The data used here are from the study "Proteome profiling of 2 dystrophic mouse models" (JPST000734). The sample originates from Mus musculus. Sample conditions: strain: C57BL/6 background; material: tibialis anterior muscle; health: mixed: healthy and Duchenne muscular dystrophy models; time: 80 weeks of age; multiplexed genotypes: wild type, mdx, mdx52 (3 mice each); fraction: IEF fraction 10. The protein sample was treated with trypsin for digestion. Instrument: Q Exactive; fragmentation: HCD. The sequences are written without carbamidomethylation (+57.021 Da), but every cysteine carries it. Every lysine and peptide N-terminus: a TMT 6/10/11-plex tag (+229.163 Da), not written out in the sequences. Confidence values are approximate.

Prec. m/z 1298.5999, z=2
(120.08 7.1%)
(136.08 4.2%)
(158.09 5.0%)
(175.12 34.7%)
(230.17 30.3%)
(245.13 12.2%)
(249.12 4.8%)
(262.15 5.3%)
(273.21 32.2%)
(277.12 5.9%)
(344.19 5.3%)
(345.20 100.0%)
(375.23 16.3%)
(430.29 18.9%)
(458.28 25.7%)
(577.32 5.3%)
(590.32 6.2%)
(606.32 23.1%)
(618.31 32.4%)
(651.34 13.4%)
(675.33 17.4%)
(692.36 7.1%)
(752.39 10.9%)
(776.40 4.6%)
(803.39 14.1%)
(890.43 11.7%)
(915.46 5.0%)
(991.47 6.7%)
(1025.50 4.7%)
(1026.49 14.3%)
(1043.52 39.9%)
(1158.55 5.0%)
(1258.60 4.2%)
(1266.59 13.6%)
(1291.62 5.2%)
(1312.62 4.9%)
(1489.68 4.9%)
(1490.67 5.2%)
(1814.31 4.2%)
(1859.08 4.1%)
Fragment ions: y1 +R at 175.12, y2 +S at 262.15, y3 +L at 375.23, y5 +FE at 651.34, y6 +T at 752.39, y7 +Y at 915.46, y8 +Q at 1043.52, y9 +D at 1158.55, b1 +D at 345.20, b2 +L at 458.28, b3 +C at 618.31, b4 +G at 675.33, b5 +Q at 803.39, b6 +S at 890.43, b7 +T at 991.47, b10 +TQA at 1291.62, y1-NH3 at 158.09, y2-NH3 at 245.13, y8-H2O at 1025.50, y8-NH3 at 1026.49, y11-CH4SO at 1312.62, b12-CH4SO at 1489.68, a2 at 430.29, a3 at 590.32, int. TF at 249.12, int. FE at 277.12, immonium F at 120.08, immonium Y at 136.08, intact tag at 230.17, b12-CH4SO iso1 at 1490.67
Best hit: DLCGQSTTQAM[Oxidation]DQYTFELSR
How sure: 99%
Modified residues: oxidation on M11
Calculated mass: 2595.1784 Da
Precursor mass error: +2.6 ppm
Share of listed intensity explained: 82%
Cleavages seen: 16 of 19
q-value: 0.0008
Protein match: Vitamin D-binding protein (Gc, P21614)
Measured neutral mass: 2595.185 Da
Order not shown by the fragments: T8-A10, F16-E17